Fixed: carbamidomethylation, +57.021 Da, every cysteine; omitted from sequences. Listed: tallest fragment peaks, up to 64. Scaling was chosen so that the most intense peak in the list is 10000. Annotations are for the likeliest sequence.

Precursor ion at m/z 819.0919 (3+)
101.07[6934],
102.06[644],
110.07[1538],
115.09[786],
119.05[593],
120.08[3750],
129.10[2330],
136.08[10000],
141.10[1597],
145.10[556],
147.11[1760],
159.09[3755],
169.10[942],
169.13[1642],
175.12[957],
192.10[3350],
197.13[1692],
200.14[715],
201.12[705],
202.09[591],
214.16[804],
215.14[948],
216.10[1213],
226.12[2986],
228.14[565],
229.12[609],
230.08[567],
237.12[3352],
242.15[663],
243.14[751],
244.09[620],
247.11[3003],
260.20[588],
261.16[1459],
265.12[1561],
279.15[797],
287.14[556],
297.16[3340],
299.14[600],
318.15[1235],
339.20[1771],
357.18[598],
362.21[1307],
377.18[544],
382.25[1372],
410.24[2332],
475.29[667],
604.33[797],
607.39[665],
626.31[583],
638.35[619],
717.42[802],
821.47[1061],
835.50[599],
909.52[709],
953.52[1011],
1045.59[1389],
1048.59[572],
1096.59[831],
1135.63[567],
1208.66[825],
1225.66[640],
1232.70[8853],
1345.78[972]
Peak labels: 147.11: y1 +K, 261.16: y2 +N, 362.21: y3 +T, 475.29: y4 +L, 638.35: y5 +Y, 909.52: y8 +SAI, 265.12: b2 +YT, 129.10: y1-H2O, 247.11: b2-H2O, 318.15: b3-H2O, 237.12: a2, 287.14: internal ASQ, 357.18: internal IEN, 101.07: imm(Q), 102.06: imm(E), 110.07: imm(H), 120.08: imm(F), 136.08: imm(Y)
Sequence: YTASQIENIEHFLSAIYLTNK 0.90
PTMs: none
Monoisotopic mass: 2454.2431 Da
Mass error: +4.4 ppm
Measured neutral mass: 2454.254 Da
Order not fixed by the main ion series: Y1-T2, A3-L13, S14-I16

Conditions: Sampled organism(s): Candida albicans. Experimental condition: material: isolated mitochondria; extract: FASP trypsin digest. Protease for the digest: trypsin. For these measurements the instrument was LTQ Orbitrap Elite and fragmentation was done by HCD.